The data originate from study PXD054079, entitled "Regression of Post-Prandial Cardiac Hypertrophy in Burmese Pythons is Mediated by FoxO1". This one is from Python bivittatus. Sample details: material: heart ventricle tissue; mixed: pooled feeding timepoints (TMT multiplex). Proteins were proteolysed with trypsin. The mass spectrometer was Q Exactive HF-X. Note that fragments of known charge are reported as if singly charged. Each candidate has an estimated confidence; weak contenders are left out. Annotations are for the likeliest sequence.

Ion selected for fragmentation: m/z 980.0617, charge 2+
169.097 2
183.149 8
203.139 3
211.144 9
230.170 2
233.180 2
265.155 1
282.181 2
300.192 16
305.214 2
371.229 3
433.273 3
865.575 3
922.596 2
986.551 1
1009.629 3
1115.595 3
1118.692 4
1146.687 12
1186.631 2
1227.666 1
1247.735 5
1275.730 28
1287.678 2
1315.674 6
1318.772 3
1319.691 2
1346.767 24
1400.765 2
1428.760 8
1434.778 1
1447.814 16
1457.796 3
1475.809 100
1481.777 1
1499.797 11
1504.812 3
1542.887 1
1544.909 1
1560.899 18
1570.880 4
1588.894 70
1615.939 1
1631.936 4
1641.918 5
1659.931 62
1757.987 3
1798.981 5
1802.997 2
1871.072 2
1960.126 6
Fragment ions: {"y2 +LA": 203.139, "y3 +P": 300.192, "y4 +A": 371.229, "b1 +[TMTpro]-Q": 433.273, "b2 +K[TMTpro]": 865.575, "b3 +G": 922.596, "b4 +S": 1009.629, "b5 +H": 1146.687, "b6 +E": 1275.730, "b7 +A": 1346.767, "b8 +E": 1475.809, "b9 +L": 1588.894, "b10 +A": 1659.931, "y3-H2O": 282.181, "b8-H2O": 1457.796, "b9-H2O": 1570.880, "b10-H2O": 1641.918, "a5": 1118.692, "a6": 1247.735, "a7": 1318.772, "a8": 1447.814, "a9": 1560.899, "a10": 1631.936, "internal-AP": 169.097, "internal-PL-CO": 183.149, "internal-PL": 211.144, "tag ion": 305.214}
First choice: [TMTpro]-QK[TMTpro]GSHEAELAPLA
Posterior probability: 99%
Modifications: a TMTpro tag on the N-terminus and a TMTpro tag on K2
Calculated mass: 1958.1082 Da
Error: +0.3 ppm
Matched intensity: 85%
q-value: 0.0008
Protein's organism: Python bivittatus
Specificity: one end was not made by the enzyme